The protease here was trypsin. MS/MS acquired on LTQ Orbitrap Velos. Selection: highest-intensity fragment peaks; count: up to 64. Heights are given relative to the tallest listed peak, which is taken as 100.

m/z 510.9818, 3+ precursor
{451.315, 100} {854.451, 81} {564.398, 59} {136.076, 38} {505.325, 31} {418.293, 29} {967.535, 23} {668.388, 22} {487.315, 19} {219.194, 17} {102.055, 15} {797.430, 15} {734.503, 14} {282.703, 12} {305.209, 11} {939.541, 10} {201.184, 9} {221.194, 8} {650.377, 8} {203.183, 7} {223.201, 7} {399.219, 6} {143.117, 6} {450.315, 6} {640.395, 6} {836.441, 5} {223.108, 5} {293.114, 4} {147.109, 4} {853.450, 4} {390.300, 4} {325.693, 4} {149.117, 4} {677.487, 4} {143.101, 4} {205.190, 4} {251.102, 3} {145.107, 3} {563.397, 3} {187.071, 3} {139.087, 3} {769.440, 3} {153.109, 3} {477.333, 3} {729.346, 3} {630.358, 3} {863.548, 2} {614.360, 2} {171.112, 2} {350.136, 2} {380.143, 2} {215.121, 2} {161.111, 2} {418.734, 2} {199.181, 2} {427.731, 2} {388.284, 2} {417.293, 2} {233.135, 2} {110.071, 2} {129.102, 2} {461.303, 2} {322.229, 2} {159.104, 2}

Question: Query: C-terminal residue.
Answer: Lysine, written K.

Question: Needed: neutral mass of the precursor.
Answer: 1529.924 Da, which is the difference m/z − 1.00728 multiplied by 3.

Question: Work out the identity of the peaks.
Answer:
mz,ion
451.315,y1+
564.398,y2+
282.703,y2++
677.487,y3+
734.503,y4+
863.548,y5+
418.293,b1+
505.325,b2+
668.388,b3+
797.430,b4+
854.451,b5+
967.535,b6+
487.315,b2-H2O+
650.377,b3-H2O+
836.441,b5-H2O+
390.300,a1+
477.333,a2+
640.395,a3+
769.440,a4+
939.541,a6+
143.117,internal GL-CO
171.112,internal GL
187.071,internal EG
223.108,internal SY-CO
251.102,internal SY
293.114,internal YE
380.143,internal SYE
102.055,imm(E)
136.076,imm(Y)
305.209,intact tag

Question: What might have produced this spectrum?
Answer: (+304.21)-LSYEGLLK(+304.21) - 0.99

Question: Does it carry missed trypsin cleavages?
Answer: Zero missed sites.

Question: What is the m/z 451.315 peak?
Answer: m/z 451.315 is due to y1+, that is, the last residue (K), charge 1+.

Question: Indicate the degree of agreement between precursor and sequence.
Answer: The calculated m/z equals 510.9832; accordingly, the error equals -2.8 ppm.